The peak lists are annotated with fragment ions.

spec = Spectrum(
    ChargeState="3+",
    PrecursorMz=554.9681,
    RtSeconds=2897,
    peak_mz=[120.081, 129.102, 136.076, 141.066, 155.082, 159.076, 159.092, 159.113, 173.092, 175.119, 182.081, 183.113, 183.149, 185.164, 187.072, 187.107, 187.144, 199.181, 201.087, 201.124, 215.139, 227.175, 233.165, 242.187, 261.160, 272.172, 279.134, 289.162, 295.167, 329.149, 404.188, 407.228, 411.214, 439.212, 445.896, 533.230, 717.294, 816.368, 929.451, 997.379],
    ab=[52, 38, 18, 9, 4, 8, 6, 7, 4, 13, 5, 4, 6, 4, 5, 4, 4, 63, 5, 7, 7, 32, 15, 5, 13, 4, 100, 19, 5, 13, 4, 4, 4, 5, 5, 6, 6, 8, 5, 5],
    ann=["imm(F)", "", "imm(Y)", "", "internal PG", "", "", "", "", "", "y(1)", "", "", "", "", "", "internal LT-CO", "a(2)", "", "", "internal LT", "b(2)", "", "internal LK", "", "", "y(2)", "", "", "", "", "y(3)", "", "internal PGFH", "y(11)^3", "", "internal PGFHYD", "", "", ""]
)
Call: LLTPGFHYDVLKPY, probability 25%

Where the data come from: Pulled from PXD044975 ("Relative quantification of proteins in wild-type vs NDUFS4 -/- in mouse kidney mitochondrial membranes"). Sampled organism(s): Mus musculus. Conditions of this sample: material: kidney mitochondrial membranes; genotype: wild type; health: healthy; time: age 4-5 weeks. The proteins underwent trypsin digestion. Recorded with HCD fragmentation (instrument: Q Exactive HF).